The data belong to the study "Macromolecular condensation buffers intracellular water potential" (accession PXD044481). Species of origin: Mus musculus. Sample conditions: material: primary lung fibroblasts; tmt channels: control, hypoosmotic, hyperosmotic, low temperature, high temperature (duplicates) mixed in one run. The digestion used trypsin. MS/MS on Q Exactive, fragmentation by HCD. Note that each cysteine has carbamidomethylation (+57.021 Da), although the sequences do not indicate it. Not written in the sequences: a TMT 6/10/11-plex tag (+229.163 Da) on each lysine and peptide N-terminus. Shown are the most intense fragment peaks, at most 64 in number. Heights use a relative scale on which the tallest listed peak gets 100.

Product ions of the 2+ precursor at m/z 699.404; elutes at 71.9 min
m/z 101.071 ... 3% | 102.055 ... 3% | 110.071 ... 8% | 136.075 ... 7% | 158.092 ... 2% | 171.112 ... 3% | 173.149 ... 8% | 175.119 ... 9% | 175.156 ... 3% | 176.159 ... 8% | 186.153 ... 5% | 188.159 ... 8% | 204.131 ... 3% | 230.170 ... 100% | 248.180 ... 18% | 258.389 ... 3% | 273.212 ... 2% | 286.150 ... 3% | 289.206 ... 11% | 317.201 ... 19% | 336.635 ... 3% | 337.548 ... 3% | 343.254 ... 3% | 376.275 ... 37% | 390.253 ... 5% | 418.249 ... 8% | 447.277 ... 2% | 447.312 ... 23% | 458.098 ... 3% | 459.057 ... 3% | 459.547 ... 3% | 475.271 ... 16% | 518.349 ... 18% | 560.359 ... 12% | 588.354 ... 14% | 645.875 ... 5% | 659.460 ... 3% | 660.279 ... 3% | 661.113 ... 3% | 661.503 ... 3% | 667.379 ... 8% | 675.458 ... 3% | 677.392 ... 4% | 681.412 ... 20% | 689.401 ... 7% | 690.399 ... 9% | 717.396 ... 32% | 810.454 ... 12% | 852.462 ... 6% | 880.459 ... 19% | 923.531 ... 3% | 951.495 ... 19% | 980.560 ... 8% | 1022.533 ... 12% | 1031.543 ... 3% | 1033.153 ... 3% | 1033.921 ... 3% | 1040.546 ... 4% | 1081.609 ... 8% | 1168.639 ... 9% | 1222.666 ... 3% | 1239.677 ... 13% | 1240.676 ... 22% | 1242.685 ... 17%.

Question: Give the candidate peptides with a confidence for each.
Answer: STGLEYAAK
Reliability: high
Other contenders: none

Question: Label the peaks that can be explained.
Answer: 102.055 -> E immonium, 136.075 -> Y immonium, 171.112 -> GL internal, 230.170 -> cleaved tag, 289.206 -> a1, 317.201 -> b1, 376.275 -> y1, 390.253 -> a2, 418.249 -> b2, 447.277 -> a3, 447.312 -> y2, 475.271 -> b3, 518.349 -> y3, 560.359 -> a4, 588.354 -> b4, 681.412 -> y4, 689.401 -> a5, 690.399 -> precursor-H2O++, 717.396 -> b5, 810.454 -> y5, 852.462 -> a6, 880.459 -> b6, 923.531 -> y6, 951.495 -> b7, 980.560 -> y7, 1022.533 -> b8, 1081.609 -> y8

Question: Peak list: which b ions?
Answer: b1, b2, b3, b4, b5, b6, b7 and b8.

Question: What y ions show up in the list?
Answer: y1, y2, y3, y4, y5, y6, y7 and y8.

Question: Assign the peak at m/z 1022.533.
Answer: m/z 1022.533: b8, the first 8 residues (STGLEYAA), charge 1+.